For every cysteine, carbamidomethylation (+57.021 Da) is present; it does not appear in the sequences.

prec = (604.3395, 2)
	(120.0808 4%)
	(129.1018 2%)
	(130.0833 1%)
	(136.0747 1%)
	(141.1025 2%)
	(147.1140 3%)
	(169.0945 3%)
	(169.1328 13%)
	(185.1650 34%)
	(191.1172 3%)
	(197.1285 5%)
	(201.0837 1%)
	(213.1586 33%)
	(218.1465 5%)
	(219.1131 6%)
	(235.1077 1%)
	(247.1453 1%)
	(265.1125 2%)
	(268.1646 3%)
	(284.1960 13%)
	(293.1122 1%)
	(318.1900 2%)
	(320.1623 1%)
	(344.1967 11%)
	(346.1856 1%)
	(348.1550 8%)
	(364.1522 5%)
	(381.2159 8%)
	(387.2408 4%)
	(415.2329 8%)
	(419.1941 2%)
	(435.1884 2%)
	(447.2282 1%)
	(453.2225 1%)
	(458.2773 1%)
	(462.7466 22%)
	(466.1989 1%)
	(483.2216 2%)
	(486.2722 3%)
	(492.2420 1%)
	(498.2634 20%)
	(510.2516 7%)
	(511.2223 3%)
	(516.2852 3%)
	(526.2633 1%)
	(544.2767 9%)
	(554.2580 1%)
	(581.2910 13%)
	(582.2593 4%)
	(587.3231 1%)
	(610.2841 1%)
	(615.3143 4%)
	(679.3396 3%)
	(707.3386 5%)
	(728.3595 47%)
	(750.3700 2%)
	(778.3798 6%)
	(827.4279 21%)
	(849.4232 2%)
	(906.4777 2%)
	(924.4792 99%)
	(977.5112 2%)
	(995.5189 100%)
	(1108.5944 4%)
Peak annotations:
ion	m/z
y1 +K	147.1140
y2 +A	218.1465
y3 +Y	381.2159
y4 +E	510.2516
y5 +A	581.2910
y6 +F	728.3595
y7 +V	827.4279
y8 +P	924.4792
y8++	462.7466
y9 +A	995.5189
y9++	498.2634
y10 +I	1108.5944
b2 +VI	213.1586
b3 +A	284.1960
y1-H2O	129.1018
y4-H2O	492.2420
y8-H2O	906.4777
y9-H2O	977.5112
a2	185.1650
internal PV-CO	169.1328
internal FA-CO	191.1172
internal PV	197.1285
internal FA	219.1131
internal YA	235.1077
internal VF	247.1453
internal APV	268.1646
internal EY	293.1122
internal PVF	344.1967
internal FAE	348.1550
internal AEY	364.1522
internal APVF	415.2329
internal AEYA	435.1884
internal PVFAE	544.2767
internal PVFAEY	707.3386
immonium F	120.0808
immonium Y	136.0747
Leading candidate: VIAPVFAEYAK
Reliability: 99%
Precursor error: -0.3 ppm; Intensity explained: 90%; Cleavages seen: 10 of 10; Observed mass: 1206.664 Da

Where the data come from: The sample: organism: Hordeum vulgare; strain: Golden Promise; material: embryo; extract: phosphopeptide enrichment (HAMMOC, titania). Enzyme used for proteolysis: trypsin. The data come from TripleTOF 5600.